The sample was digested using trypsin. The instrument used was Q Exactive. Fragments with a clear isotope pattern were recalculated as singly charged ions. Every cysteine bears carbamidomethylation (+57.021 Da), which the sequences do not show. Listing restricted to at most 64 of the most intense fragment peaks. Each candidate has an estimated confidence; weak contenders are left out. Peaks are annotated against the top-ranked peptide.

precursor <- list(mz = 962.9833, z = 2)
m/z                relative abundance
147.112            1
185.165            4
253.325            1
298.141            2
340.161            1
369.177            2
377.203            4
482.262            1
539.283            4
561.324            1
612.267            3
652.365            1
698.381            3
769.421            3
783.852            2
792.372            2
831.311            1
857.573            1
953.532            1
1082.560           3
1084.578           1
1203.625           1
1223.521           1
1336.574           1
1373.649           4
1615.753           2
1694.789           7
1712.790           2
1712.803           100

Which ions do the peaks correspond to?
y1 147.112, y3 377.203, y5 561.324, y6 698.381, y7 769.421, y9 953.532, y10 1084.578, y12 1373.649, y16 1615.753, y17 1712.803, y17-H2O 1694.789, a2 185.165, internal-PGGGA 340.161

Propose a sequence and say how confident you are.
LVPGGGACEMALAHALTEK (0.99)